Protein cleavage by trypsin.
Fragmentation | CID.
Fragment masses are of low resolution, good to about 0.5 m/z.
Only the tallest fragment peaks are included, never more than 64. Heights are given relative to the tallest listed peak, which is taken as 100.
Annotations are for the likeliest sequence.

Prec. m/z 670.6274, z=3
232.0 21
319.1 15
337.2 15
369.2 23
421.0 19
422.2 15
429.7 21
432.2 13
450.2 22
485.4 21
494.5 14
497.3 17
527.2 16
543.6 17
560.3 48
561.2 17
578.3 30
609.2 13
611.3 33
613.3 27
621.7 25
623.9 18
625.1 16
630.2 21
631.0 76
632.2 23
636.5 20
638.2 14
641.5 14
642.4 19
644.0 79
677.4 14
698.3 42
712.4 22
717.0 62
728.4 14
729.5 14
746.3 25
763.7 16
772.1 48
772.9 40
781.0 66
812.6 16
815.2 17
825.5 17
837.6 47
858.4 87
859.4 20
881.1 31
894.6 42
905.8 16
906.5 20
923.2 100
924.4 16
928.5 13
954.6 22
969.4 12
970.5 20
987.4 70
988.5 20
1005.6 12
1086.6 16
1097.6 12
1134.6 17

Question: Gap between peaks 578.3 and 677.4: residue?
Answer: The residue mass of valine (V) is 99.1, which matches the gap of 99.1.

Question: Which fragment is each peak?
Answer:
* 923.2 = y16++
* 858.4 = y7
* 987.4 = y8
* 781.0 = y13++
* 717.0 = y12++
* 560.3 = b5-H2O
* 837.6 = y14++
* 894.6 = y15++
* 698.3 = y6
* 611.3 = y5
* 881.1 = b15-H2O++
* 578.3 = b5
* 746.3 = b7-H2O
* 369.2 = y3
* 450.2 = b4
* 429.7 = y7++
* 485.4 = y8-H2O++
* 232.0 = y2
* 859.4 = y7 isotope
* 988.5 = y8 isotope
* 623.9 = y10++
* 497.3 = y4
* 561.2 = b5-H2O isotope
* 1086.6 = y9
* 337.2 = b3
* 677.4 = b6
* 494.5 = y8++
* 432.2 = b4-H2O
* 969.4 = y8-H2O

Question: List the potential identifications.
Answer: [Formyl]-HGNIQVSC[Carbamidomethyl]VEC[Carbamidomethyl]SNQHGR
Estimated confidence: fairly confident

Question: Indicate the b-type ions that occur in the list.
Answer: b3, b4, b5 and b6.

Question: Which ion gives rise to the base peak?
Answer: You are looking at y16++ at m/z 923.2, which corresponds to the last 16 residues (GNIQVSCVECSNQHGR), charge 2+.

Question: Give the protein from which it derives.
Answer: DmX-like protein 2 (Dmxl2, Q8BPN8, Mus musculus), residues 55 to 71 (other genes whose proteins hold it: 1).

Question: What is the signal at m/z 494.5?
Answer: m/z 494.5 is labelled y8++, which refers to the last 8 residues (ECSNQHGR), charge 2+.